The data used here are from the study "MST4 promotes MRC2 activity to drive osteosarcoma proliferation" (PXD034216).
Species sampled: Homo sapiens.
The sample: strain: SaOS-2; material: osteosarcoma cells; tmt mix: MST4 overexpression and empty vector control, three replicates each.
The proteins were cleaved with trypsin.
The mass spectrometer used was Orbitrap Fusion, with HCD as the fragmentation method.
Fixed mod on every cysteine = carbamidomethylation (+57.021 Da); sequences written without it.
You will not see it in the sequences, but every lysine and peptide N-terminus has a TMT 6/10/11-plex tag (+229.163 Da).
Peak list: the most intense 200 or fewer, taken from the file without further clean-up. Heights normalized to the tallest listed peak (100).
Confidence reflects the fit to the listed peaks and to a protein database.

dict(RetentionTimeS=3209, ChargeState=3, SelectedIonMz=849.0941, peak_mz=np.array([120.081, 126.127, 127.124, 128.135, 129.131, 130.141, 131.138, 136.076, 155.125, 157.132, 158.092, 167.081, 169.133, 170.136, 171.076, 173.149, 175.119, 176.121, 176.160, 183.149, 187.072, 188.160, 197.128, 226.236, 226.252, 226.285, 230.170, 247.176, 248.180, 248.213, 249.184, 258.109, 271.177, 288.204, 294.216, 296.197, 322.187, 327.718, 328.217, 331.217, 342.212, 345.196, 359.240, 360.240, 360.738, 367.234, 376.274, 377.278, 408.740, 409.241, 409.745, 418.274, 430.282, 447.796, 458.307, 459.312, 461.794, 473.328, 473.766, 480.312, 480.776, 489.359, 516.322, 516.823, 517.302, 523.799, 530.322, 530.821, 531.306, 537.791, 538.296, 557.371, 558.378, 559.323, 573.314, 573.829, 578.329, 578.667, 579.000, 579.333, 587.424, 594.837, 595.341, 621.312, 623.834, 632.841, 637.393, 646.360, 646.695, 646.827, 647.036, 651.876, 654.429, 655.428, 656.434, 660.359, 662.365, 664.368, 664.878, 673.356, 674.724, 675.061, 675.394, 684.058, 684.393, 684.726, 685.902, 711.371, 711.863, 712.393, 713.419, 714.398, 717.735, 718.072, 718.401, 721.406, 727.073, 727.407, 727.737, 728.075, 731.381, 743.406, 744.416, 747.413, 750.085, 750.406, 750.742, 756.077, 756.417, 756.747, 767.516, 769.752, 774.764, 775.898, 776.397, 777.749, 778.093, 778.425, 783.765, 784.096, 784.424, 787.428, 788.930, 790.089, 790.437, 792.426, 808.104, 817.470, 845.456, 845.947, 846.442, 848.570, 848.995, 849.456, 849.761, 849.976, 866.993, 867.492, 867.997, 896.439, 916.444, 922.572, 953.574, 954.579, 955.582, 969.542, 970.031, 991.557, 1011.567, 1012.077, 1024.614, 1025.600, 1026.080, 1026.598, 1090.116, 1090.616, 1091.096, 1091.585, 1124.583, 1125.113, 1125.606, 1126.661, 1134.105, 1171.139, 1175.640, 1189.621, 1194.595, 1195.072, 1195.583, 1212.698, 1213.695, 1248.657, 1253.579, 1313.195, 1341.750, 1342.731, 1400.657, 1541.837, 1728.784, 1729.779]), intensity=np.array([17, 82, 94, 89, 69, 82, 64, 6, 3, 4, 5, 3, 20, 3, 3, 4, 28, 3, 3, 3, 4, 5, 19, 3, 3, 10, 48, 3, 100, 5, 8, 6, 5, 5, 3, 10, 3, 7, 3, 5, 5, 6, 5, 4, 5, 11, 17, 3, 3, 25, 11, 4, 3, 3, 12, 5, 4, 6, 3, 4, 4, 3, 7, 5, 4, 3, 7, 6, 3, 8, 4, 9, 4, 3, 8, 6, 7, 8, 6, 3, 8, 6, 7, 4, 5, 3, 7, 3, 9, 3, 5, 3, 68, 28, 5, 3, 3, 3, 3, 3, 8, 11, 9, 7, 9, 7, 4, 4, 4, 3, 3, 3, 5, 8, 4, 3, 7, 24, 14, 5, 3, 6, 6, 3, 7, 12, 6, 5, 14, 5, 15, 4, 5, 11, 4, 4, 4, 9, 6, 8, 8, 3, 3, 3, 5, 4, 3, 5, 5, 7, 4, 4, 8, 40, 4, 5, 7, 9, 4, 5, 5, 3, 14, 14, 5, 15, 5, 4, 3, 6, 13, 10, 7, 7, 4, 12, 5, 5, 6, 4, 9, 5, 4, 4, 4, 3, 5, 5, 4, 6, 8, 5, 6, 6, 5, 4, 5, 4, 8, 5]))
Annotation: imm F at 120.081, reporter at 126.127, reporter at 127.124, reporter at 128.135, reporter at 129.131, reporter at 130.141, reporter at 131.138, y_1-NH3 at 158.092, y_1 at 175.119, y_1 M+1 at 176.121, intact tag at 230.170, y_2 at 322.187, b_1 at 345.196, b_3^2 at 409.241, b_3^2 M+1 at 409.745, b_4^2 at 473.766, b_5^2 at 537.791, b_5^2 M+1 at 538.296, b_6^2 at 573.314, y_5 at 621.312, b_8^2 at 711.371, b_9^2 at 775.898, b_9^2 M+1 at 776.397, b_3 at 817.470, y_7 at 896.439, y_10 at 1253.579, y_11 at 1400.657, y_14 at 1728.784, y_14 M+1 at 1729.779
Matches:
#1 DKN[Deamidated]EQAFEEVFQNANFR - leaning, 80%
#2 something unlisted - doubtful, 20%
Measured neutral mass: 2544.260 Da